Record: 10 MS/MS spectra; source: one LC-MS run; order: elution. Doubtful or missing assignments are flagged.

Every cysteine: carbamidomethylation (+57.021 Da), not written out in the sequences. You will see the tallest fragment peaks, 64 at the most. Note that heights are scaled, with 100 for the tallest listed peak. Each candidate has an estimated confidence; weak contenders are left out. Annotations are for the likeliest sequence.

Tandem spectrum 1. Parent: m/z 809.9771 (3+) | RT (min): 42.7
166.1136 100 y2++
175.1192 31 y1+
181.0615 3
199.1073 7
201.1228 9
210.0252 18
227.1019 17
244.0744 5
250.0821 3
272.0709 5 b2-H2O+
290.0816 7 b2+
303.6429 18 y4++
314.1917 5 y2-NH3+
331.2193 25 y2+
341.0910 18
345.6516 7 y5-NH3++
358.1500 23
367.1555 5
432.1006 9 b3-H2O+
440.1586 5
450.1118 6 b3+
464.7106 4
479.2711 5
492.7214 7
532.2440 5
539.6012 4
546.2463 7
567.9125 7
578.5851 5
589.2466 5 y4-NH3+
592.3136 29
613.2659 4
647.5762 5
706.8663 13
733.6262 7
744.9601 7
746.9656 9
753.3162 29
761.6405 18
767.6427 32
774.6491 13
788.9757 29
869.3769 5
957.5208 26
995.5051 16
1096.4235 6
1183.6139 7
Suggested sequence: ECCVDGM[+15.9949]RDNTM[+15.9949]GYTCDRR [90%]
Precursor mass error: -1.5 ppm
Intensity explained: 35%

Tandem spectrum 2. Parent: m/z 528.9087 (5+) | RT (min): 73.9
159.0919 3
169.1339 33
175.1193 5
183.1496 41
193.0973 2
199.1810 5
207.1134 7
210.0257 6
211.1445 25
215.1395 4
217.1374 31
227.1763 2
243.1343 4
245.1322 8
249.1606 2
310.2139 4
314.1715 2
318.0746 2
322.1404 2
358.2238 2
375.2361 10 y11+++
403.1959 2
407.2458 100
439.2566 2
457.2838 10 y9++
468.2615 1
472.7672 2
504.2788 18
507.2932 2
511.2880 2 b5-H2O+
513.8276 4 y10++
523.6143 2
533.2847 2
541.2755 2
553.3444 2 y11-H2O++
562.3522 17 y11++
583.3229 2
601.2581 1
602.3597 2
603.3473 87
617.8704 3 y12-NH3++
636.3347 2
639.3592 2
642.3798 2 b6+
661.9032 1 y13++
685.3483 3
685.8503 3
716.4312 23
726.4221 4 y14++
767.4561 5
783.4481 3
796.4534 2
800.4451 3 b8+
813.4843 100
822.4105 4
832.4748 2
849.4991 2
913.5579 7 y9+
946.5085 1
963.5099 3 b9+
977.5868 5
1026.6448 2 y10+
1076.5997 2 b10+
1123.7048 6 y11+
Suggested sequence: AKVETITGYLIEAQPLGGSRPAIKK [90%]
Precursor mass error: +2.3 ppm
Intensity explained: 12%

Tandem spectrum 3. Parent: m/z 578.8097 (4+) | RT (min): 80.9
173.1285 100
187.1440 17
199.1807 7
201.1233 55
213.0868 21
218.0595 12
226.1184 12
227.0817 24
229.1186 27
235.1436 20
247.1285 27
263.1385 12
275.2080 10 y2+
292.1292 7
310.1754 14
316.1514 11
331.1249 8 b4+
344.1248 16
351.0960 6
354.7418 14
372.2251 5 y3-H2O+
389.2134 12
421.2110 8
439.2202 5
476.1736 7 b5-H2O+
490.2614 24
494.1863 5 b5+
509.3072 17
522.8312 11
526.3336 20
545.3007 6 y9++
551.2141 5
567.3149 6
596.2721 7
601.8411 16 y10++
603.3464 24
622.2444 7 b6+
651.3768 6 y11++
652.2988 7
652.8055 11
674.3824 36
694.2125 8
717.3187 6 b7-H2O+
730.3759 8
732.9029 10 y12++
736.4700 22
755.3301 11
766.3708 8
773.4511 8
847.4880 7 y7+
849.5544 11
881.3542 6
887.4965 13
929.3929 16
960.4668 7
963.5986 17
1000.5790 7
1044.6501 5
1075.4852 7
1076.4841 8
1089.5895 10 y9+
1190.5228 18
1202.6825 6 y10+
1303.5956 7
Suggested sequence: SGGEYQLIYVLNQDTIKDKK [90%]
Precursor mass error: +1.6 ppm
Intensity explained: 12%
Source protein: Complement component C9 (c9, A0A1S3LT49)
Species: Salmo salar
Probable co-eluting peptide: SIDLLDDTEYKEYK [z=3] - b2+ 201.1233, y2+ 310.1754, b3+ 316.1514, y3+ 439.2202, y4+ 567.3149, y5+ 730.3759, y7+ 960.4668, y9+ 1190.5228

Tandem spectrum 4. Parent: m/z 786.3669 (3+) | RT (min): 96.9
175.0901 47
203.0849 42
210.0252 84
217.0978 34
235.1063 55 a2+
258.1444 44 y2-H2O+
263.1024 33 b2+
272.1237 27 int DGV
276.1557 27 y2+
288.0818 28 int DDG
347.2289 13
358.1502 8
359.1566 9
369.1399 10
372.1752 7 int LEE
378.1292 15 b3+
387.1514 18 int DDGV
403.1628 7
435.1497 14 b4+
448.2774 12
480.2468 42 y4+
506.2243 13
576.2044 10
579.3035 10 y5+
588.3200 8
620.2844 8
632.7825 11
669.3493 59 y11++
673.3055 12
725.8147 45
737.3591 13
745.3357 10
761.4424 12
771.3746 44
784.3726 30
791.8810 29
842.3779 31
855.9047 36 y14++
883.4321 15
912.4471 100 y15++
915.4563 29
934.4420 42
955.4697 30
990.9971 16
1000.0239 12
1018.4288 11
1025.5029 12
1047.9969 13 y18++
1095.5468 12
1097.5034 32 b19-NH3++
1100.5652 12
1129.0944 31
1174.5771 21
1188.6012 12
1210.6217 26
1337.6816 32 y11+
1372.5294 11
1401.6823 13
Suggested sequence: FDDGVLEEDYPRDINVGFEK [90%]
Precursor mass error: -3.0 ppm
Intensity explained: 41%
Source protein: Vitronectin (LOC106581031, A0A1S3NSE7)
Species: Salmo salar

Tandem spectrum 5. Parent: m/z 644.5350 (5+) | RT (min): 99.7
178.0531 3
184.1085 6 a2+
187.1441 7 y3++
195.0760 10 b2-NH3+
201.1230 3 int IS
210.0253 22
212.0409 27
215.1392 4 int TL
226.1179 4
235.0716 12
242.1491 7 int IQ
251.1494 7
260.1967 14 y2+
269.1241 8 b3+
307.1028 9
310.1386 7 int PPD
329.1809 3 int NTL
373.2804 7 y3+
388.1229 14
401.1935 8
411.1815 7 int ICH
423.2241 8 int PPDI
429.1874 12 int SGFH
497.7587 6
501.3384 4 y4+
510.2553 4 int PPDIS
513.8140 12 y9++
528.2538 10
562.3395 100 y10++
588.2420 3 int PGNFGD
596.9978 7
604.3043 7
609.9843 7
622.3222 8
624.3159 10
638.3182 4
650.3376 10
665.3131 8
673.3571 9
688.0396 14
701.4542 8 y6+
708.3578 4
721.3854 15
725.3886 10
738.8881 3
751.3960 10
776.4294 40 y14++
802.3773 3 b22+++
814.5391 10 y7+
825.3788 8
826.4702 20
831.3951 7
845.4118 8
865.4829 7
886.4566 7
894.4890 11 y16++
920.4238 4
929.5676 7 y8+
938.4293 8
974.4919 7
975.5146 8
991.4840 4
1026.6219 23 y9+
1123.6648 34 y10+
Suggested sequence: NPGNFGDKNTLICHVSGFHPPDISIQLLK [90%]
Precursor mass error: +1.4 ppm
Intensity explained: 52%

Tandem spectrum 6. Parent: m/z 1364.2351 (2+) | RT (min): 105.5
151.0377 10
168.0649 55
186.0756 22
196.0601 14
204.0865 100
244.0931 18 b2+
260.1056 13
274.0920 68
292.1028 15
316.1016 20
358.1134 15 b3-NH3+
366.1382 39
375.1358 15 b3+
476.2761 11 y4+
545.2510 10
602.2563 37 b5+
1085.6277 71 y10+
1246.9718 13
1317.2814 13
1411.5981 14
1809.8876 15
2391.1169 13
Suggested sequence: DQMQVVAGSLTLGKDVPIGQTITVEK [60%]; another sequence or form [40%]

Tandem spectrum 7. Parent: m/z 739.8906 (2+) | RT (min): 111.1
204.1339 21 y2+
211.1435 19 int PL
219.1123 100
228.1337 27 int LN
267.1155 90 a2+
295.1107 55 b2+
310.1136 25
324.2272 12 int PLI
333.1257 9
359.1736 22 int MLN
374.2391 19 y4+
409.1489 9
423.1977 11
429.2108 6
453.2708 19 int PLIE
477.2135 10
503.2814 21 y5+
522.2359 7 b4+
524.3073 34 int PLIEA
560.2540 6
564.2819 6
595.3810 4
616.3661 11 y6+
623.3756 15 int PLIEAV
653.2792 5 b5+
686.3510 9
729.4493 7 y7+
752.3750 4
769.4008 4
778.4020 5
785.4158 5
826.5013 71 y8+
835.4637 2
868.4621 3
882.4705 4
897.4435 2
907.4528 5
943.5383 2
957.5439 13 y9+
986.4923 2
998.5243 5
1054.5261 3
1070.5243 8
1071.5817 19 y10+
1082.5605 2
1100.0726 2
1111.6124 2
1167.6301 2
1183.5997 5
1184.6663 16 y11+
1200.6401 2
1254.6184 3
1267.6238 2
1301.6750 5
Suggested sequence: YMLNMPLIEAVGK [99%]
Precursor mass error: -0.4 ppm
Intensity explained: 65%
Source protein: Apolipoprotein B-100 (apoba, A0A1S3SQ44)
Species: Salmo salar

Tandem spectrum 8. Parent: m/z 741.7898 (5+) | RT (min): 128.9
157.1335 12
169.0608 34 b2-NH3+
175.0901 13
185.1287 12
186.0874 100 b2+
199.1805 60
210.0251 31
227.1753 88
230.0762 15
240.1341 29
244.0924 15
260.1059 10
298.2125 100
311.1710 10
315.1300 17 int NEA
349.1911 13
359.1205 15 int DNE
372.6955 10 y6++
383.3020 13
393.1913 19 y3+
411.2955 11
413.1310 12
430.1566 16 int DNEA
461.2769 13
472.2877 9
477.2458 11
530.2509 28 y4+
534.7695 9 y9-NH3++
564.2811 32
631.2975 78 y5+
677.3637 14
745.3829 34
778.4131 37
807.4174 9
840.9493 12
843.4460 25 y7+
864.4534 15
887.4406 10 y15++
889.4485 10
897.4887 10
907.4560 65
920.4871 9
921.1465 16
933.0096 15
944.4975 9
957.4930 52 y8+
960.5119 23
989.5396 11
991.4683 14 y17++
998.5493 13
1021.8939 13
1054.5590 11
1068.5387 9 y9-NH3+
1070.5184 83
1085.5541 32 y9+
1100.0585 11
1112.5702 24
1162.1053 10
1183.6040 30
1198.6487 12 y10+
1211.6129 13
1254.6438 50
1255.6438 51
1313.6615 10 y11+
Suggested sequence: ANVDNEALGLTGKIILTHADLTMDIQNVITHSMR [90%]
Precursor mass error: +2.7 ppm
Intensity explained: 31%
Source protein: Apolipoprotein B (Q91480)
Species: Salmo salar
Probable co-eluting peptide: LLALYETISQAMK [z=2] - b2+ 227.1753, b3+ 298.2125, y3+ 349.1911, b4+ 411.2955, y4+ 477.2458, y5+ 564.2811, y6+ 677.3637, y7+ 778.4131, y8+ 907.4560, y9+ 1070.5184, y10+ 1183.6040, y11+ 1254.6438

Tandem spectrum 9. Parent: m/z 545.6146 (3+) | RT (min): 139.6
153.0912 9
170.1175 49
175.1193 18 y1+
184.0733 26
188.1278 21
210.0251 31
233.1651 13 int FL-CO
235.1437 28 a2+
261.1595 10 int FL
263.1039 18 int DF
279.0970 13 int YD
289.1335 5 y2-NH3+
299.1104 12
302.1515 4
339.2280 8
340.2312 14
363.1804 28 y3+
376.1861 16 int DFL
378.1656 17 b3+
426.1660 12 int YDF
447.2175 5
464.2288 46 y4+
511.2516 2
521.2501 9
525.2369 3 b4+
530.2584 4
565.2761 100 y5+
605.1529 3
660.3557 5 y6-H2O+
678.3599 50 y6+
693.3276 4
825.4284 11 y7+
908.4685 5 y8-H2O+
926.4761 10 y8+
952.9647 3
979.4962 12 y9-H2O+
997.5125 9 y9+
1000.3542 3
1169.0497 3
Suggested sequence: VYDFLATFLTTGMR [99%]
Precursor mass error: +2.8 ppm
Intensity explained: 67%

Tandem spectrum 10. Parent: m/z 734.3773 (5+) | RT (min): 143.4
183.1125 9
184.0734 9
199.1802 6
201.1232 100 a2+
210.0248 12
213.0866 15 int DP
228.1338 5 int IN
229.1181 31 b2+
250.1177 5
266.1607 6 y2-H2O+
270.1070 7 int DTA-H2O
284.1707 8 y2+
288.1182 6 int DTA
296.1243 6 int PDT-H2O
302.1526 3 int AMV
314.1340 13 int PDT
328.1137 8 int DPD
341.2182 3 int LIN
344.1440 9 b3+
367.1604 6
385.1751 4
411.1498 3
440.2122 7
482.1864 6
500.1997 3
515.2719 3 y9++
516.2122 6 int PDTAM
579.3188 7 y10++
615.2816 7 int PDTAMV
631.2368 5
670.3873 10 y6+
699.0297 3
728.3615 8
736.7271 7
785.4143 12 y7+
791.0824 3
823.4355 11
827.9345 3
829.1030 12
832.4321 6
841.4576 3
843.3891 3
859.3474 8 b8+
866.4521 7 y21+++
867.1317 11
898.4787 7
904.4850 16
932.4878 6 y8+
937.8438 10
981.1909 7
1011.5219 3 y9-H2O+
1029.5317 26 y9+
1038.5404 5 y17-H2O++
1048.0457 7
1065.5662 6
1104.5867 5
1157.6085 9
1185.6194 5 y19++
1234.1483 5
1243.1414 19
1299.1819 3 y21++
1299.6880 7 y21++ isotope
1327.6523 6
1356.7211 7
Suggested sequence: DLDPDTAMVLINYIFFRGKWDKPFDATLTHK [90%]
Precursor mass error: -1.2 ppm
Intensity explained: 57%
Source protein: Alpha-1-antitrypsin homolog (LOC106608112, A0A1S3SAE4)
Species: Salmo salar

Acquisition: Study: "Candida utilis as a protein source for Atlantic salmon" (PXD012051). Sample organism: Salmo salar. Conditions of this sample: material: blood plasma. Protease: trypsin. Spectrometer: Q Exactive.